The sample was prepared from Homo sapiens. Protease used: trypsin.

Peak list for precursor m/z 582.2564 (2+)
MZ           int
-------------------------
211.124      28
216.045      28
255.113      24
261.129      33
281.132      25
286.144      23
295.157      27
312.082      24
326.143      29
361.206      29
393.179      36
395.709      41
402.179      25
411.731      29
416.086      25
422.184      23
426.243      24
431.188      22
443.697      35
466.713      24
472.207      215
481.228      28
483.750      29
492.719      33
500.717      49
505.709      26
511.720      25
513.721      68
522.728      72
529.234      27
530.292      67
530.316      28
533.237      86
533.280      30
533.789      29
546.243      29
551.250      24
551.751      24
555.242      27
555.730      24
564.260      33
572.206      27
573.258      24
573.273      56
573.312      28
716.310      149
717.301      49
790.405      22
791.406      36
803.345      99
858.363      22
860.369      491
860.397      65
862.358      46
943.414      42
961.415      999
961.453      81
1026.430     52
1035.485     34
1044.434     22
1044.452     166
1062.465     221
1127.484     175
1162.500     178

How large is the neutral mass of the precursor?
By the relation M = (m/z − 1.00728) × 2, M is 1162.498 Da.

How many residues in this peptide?
Residues: 10.

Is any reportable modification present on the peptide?
Yes - phosphorylation on Y6.

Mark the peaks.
{"286.144": "b3-H2O", "402.179": "y6^2", "472.207": "y8-H2O^2", "522.728": "y9-H2O^2", "573.258": "parent-H2O^2", "716.310": "y5", "803.345": "y6", "860.369": "y7", "943.414": "y8-H2O", "961.415": "y8", "1044.452": "y9-H2O", "1062.465": "y9"}

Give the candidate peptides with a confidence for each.
TTTGSY(+79.97)IANR
Assignment confidence: 0.99
Also possible: none in contention

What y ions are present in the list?
y5, y6, y7, y8 and y9.